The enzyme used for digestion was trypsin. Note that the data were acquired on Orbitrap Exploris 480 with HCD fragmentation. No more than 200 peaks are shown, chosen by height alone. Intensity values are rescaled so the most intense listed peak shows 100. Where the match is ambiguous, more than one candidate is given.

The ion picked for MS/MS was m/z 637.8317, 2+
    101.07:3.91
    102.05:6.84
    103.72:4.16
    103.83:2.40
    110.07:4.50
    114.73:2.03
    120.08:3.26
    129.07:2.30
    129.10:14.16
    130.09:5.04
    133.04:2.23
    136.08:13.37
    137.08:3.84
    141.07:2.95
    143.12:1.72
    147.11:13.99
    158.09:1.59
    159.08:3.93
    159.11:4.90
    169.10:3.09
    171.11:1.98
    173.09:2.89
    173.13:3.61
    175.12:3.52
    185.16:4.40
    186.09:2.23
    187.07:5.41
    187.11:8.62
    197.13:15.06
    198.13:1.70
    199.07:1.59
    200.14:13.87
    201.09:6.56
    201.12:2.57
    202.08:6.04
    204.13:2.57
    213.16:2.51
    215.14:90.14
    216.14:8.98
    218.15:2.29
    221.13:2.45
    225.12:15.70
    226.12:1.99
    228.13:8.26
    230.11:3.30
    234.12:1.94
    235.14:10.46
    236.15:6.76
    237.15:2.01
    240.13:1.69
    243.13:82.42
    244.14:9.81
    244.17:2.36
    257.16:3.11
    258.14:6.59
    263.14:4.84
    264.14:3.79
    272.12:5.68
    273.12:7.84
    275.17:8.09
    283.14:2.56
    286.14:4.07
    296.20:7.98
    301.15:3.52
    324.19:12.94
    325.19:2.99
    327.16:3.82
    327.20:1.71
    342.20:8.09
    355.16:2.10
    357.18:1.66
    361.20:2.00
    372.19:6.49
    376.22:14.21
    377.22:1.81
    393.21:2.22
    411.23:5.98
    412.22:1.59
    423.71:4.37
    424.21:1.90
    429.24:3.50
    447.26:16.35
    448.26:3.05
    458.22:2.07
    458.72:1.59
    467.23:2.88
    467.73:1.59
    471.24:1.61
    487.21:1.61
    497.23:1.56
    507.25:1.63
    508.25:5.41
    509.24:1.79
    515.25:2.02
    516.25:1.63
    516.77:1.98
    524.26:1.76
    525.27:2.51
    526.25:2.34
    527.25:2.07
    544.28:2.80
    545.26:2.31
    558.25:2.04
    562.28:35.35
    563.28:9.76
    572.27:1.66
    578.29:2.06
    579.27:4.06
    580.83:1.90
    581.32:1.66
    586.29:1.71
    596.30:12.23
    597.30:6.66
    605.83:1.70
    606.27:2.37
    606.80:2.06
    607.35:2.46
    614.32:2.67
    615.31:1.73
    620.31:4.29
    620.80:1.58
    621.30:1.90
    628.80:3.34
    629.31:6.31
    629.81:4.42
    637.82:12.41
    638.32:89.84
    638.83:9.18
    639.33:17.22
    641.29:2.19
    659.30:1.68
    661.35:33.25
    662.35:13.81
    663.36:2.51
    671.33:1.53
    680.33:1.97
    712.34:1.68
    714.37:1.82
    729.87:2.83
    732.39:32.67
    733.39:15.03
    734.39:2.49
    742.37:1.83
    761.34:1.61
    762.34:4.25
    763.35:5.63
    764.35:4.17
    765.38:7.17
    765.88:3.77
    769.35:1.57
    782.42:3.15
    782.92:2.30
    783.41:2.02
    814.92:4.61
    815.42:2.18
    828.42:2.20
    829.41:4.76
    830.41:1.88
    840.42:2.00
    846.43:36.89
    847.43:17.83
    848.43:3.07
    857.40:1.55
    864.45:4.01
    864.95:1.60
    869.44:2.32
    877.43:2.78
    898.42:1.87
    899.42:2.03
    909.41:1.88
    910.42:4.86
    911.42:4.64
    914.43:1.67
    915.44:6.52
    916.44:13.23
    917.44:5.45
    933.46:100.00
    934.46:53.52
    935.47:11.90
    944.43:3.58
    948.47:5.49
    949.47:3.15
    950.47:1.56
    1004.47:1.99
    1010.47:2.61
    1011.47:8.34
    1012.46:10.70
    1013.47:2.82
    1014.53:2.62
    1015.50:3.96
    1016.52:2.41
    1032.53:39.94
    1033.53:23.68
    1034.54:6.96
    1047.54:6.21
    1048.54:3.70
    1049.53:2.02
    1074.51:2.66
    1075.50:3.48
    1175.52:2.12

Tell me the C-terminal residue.
Lysine [K].

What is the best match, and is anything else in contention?
ELVSNAVDATQK
P(correct): 99%

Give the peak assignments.
147.11 [y1], 275.17 [y2], 376.22 [y3], 447.26 [y4], 562.28 [y5], 661.35 [y6], 732.39 [y7], 846.43 [y8], 933.46 [y9], 1032.53 [y10], 516.77 [y10++], 243.13 [b2], 342.20 [b3], 614.32 [b6], 129.10 [y1-H2O], 130.09 [y1-NH3], 257.16 [y2-H2O], 258.14 [y2-NH3], 429.24 [y4-H2O], 544.28 [y5-H2O], 545.26 [y5-NH3], 714.37 [y7-H2O], 829.41 [y8-NH3], 915.44 [y9-H2O], 916.44 [y9-NH3], 1014.53 [y10-H2O], 1015.50 [y10-NH3], 225.12 [b2-H2O], 324.19 [b3-H2O], 411.23 [b4-H2O], 525.27 [b5-H2O], 526.25 [b5-NH3], 596.30 [b6-H2O], 102.05 [a1], 215.14 [a2], 143.12 [int AV-CO], 158.09 [int NA-CO], 159.08 [int DA-CO], 159.11 [int VS-CO], 169.10 [int VS-H2O], 171.11 [int AV], 173.09 [int AT], 185.16 [int LV-CO], 186.09 [int NA], 187.07 [int DA], 187.11 [int VS], 202.08 [int SN], 213.16 [int LV], 230.11 [int TQ], 273.12 [int SNA], 283.14 [int VSN-H2O], 286.14 [int AVD], 301.15 [int VSN], 357.18 [int AVDA], 372.19 [int VSNA], 101.07 [Imm-Q], 216.14 [a2 isotope], 226.12 [b2-H2O isotope], 244.14 [b2 isotope], 325.19 [b3-H2O isotope], 377.22 [y3 isotope], 448.26 [y4 isotope], 563.28 [y5 isotope], 597.30 [b6-H2O isotope], 662.35 [y6 isotope], 663.36 [y6 2nd isotope], 733.39 [y7 isotope], 734.39 [y7 2nd isotope], 847.43 [y8 isotope], 848.43 [y8 2nd isotope], 917.44 [y9-NH3 isotope], 934.46 [y9 isotope], 935.47 [y9 2nd isotope], 1033.53 [y10 isotope], 1034.54 [y10 2nd isotope]